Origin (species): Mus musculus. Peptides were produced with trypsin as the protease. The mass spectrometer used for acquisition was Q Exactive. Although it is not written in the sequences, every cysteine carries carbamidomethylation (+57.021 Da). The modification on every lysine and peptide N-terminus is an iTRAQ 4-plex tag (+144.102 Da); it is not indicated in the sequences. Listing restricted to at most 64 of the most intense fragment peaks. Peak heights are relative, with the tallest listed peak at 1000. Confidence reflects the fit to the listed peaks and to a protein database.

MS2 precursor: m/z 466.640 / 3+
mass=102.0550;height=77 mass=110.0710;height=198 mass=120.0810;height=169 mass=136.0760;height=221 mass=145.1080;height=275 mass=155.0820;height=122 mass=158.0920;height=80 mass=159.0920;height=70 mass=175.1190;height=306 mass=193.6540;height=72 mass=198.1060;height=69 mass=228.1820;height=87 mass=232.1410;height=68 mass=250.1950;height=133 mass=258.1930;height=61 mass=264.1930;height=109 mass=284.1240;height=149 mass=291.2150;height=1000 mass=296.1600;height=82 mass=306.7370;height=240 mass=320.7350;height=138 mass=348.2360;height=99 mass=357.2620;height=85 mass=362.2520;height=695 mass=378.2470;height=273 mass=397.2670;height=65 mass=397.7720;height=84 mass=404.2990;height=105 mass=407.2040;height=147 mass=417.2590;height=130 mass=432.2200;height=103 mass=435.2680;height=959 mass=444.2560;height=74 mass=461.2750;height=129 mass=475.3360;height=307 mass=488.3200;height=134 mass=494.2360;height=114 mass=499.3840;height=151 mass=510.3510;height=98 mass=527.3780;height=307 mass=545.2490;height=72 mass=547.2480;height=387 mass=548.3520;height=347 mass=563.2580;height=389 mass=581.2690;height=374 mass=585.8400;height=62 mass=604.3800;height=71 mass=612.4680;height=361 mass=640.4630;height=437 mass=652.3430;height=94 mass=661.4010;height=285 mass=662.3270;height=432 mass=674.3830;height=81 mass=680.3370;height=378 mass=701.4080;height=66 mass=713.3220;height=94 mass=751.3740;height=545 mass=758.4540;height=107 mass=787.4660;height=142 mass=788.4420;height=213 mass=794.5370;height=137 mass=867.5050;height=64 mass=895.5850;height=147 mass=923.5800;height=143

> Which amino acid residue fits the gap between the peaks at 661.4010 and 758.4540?
The interval measures 97.0530 and matches proline (P), residue mass 97.0528.

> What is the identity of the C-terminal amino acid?
Lysine, written K.

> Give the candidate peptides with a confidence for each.
RLLLPGELAK
Conf.: confident

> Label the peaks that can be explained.
102.0550 = E immonium; 145.1080 = cleaved tag; 264.1930 = b3++; 284.1240 = int(PGE); 291.2150 = y1; 320.7350 = b4++; 362.2520 = y2; 397.2670 = b2-NH3; 397.7720 = b6++; 475.3360 = y3; 499.3840 = a3; 510.3510 = b3-NH3; 527.3780 = b3; 604.3800 = y4; 612.4680 = a4; 640.4630 = b4; 661.4010 = y5; 758.4540 = y6; 794.5370 = b6; 895.5850 = a7; 923.5800 = b7

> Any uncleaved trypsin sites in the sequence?
1, after R1.

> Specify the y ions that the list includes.
y1, y2, y3, y4, y5 and y6.